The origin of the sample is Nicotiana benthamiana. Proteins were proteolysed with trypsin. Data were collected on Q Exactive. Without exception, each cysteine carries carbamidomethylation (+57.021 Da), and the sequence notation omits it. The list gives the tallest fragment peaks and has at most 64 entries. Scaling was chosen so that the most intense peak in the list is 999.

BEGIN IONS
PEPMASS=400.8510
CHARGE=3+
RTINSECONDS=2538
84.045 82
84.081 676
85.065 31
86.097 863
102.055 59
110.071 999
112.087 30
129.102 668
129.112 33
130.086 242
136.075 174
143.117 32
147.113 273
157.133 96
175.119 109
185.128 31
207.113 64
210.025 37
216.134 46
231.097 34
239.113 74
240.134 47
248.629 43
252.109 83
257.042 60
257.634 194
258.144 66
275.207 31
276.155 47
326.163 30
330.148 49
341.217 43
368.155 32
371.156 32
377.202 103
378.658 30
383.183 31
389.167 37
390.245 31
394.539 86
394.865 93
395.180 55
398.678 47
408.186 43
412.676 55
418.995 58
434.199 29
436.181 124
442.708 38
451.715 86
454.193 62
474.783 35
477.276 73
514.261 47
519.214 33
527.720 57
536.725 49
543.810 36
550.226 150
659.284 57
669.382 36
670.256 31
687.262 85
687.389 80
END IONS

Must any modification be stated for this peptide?
Negative.

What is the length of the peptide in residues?
9 residues.

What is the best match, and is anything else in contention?
TLYICNCEK
Match confidence: 99%

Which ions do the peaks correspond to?
147.11	y1
276.16	y2
436.18	y3
550.23	y4
129.10	y1-H2O
130.09	y1-NH3
258.14	y2-H2O
395.18	p-NH3^3
84.05	immonium E-H2O
84.08	immonium K-NH3
86.10	immonium L/I
102.06	immonium E
136.08	immonium Y

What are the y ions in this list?
y1, y2, y3 and y4.

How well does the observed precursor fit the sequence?
We calculate m/z 400.8511, so the error is -0.3 ppm.

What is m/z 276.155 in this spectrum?
Identity of m/z 276.155: y2 - the last 2 residues (EK), charge 1+.

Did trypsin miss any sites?
No site was missed.